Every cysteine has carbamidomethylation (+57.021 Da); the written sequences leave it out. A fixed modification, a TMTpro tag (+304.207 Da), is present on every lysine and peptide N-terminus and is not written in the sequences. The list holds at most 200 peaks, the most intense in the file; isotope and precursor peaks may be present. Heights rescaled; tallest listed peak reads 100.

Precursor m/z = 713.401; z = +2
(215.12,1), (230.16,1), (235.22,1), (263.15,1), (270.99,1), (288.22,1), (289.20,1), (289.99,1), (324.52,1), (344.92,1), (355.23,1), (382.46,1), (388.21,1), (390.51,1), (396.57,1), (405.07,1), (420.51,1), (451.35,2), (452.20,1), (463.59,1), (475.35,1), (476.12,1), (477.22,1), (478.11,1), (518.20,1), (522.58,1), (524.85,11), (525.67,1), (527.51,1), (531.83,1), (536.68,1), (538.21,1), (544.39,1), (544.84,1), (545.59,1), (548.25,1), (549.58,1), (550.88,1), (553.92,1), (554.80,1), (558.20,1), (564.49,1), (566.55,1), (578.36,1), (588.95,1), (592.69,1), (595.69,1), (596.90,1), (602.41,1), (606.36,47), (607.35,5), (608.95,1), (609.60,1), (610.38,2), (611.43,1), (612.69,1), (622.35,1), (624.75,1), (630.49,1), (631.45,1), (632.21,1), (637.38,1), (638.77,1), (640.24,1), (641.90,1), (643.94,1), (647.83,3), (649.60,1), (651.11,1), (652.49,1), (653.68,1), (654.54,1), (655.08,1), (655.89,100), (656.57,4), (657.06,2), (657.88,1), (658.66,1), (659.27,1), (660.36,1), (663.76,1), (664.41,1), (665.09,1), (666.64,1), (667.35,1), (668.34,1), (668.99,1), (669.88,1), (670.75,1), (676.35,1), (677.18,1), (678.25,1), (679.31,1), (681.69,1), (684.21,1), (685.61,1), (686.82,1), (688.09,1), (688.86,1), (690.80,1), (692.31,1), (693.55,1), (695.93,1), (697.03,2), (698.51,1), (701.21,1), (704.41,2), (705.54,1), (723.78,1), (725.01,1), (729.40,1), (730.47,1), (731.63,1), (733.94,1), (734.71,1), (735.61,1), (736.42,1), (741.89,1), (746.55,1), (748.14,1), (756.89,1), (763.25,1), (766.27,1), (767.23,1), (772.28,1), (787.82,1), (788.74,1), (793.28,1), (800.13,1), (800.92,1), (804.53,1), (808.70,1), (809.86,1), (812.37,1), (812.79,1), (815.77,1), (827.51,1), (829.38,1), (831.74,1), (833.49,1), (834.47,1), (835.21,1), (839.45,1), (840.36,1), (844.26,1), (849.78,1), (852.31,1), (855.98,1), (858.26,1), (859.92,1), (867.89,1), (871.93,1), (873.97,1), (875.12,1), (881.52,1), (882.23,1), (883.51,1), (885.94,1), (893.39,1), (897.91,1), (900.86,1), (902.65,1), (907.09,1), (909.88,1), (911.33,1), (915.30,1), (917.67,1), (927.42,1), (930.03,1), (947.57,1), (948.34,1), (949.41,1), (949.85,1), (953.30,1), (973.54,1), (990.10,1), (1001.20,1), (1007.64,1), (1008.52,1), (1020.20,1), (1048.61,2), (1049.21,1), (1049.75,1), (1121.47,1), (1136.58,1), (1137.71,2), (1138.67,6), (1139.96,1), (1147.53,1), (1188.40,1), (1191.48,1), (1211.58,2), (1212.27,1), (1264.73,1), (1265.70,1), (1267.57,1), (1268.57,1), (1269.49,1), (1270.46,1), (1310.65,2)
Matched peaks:
524.85	b7^2
704.41	parent-18^2
1048.61	b7
Shortlist:
* YGPIVDVYVP 90%
Modified residues: only the fixed ones | Elemental formula: C63[13C]7H105N11[15N]2O18 | Calculated mass: 1424.7876 Da | Intensity explained: 6% | Residues the ladder does not order: Y1-V7, Y8-P10

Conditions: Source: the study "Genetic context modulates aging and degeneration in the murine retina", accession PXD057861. Taxon: Mus musculus. Sample details: material: retina; mixed conditions: nine mouse strains at 4, 12 and 18 months, both sexes, plus pooled carrier channel. The proteins were cleaved with trypsin. Fragmentation was carried out by CID, with Orbitrap Eclipse as the instrument. Fragments were measured at unit resolution, so match them within 0.5 m/z.